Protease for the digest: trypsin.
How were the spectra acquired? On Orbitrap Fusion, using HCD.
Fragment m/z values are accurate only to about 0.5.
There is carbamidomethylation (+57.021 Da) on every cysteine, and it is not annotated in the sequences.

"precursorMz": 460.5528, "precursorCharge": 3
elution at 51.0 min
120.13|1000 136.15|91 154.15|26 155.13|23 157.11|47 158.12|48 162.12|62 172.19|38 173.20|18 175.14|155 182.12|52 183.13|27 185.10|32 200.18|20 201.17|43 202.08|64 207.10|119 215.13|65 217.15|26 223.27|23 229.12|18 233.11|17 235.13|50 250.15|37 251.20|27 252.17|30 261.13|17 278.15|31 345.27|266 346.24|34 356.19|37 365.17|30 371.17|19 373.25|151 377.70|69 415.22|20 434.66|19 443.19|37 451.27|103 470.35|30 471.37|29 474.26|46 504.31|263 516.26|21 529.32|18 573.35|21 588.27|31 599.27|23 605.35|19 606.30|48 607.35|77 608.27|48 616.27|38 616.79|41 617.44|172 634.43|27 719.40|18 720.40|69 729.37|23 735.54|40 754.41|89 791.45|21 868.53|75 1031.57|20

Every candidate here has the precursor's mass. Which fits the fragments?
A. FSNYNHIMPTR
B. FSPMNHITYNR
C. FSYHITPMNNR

A fits best.

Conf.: firm, 99%
Fragment annotation:
m/z 120.13: imm(F)
m/z 504.31: y4
m/z 617.44: y5
m/z 175.14: y1
m/z 373.25: y3
m/z 207.10: a2
m/z 136.15: imm(Y)
m/z 754.41: y6
m/z 868.53: y7
m/z 377.70: y6++
m/z 235.13: b2
m/z 158.12: y1-NH3
m/z 157.11: y1-H2O
m/z 616.79: y10++
m/z 356.19: y3-NH3
m/z 217.15: b2-H2O
m/z 516.26: y8++
m/z 573.35: y9++
m/z 1031.57: y8